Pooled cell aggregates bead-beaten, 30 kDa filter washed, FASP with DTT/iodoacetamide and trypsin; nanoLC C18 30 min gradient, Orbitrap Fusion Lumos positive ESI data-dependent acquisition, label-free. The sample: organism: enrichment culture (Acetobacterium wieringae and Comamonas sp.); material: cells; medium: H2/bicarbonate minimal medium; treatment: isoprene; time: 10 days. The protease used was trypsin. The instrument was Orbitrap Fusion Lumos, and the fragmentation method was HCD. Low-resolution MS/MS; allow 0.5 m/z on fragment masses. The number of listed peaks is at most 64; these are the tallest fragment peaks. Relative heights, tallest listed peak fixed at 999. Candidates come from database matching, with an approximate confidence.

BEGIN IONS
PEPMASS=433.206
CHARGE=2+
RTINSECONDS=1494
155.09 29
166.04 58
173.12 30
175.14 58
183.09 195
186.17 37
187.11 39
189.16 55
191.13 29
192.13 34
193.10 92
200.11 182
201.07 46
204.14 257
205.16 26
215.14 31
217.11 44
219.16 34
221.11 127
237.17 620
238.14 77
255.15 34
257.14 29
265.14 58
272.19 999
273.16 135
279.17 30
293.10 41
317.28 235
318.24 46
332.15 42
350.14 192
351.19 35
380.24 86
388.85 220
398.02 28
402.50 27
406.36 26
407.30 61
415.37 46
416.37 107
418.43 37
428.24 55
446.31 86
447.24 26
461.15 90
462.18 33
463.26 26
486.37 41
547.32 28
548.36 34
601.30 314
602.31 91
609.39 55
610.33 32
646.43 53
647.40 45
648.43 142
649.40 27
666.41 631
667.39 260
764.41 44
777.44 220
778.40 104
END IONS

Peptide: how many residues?
It contains 7 residues.

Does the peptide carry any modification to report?
Negative.

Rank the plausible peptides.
{"TYDVDPR": "95%"}

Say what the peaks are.
y1 175.14 | y2 272.19 | y4 486.37 | y5 601.30 | y6 764.41 | b2 265.14 | b3 380.24 | y2-NH3 255.15 | b4-H2O 461.15 | a2 237.17 | b4-H2O iso1 462.18 | y5 iso1 602.31

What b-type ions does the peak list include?
b2 and b3.

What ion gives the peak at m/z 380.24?
Assignment for m/z 380.24: b3, i.e. the first 3 residues (TYD), charge 1+.

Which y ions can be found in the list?
y1, y2, y4, y5 and y6.